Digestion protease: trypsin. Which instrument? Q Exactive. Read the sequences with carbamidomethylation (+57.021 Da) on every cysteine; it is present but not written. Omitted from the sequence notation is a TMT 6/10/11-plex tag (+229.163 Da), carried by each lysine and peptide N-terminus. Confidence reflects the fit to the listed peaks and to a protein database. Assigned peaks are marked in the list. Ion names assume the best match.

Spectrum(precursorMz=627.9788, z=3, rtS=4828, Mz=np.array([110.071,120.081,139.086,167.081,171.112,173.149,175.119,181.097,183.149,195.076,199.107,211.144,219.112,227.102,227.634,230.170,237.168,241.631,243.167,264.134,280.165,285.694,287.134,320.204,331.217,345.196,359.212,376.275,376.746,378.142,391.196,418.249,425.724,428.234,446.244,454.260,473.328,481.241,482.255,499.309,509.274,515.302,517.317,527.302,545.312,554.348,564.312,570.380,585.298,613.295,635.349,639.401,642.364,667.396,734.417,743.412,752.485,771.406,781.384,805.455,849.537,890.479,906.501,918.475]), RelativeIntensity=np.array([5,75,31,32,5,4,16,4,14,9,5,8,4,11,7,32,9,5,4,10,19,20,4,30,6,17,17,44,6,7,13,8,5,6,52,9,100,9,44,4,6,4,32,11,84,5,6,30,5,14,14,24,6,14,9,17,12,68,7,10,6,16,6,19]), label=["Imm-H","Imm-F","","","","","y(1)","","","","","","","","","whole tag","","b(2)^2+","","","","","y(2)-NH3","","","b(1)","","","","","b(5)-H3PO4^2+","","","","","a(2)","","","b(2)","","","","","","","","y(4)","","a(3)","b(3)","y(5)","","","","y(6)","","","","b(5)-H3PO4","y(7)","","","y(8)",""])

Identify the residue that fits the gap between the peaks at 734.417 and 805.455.
The peaks are 71.038 apart, matching alanine (A) with residue mass 71.037.

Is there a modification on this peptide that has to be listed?
Yes, as follows: phosphorylation on S5.

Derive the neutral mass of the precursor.
Mass (neutral) 1880.915 Da, computed as (m/z − 1.00728) × 3.

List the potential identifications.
{"DHMVS(+79.97)PTAVAFLER": "confident, 99%"}

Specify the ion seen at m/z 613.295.
The annotation at m/z 613.295 is b(3), which stands for the first 3 residues (DHM), charge 1+.

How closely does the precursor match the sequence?
That is an error of +4.6 ppm, since the calculated m/z is 627.9759.

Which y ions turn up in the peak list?
y1, y4, y5, y6, y7 and y8.

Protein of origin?
Syntaxin-10 (STX10, O60499), residues 104 to 117.